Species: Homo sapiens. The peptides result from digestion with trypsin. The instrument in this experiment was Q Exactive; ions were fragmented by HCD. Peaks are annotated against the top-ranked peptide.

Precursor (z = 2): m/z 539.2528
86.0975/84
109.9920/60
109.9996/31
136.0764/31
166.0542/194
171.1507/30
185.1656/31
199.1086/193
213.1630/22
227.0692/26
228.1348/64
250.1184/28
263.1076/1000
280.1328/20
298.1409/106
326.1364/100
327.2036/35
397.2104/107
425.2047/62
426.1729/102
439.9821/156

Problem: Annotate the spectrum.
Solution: y1 = 166.0542 | y2 = 263.1076 | y3 = 426.1729 | b2 = 227.0692 | b3 = 326.1364 | b4 = 425.2047 | y2-CH4SO = 199.1086 | a3 = 298.1409 | a4 = 397.2104 | int. VL-CO = 185.1656 | int. VL = 213.1630 | int. LN = 228.1348 | int. VLN = 327.2036 | L/I immonium = 86.0975 | Y immonium = 136.0764

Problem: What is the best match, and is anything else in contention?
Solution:
1) [Gln->pyro-Glu]-QDVVLNYPM[Oxidation], probability 99%

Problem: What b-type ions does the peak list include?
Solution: b2, b3 and b4.

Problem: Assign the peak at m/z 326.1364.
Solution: The identity of the m/z 326.1364 peak is b3: the first 3 residues (QDV), charge 1+.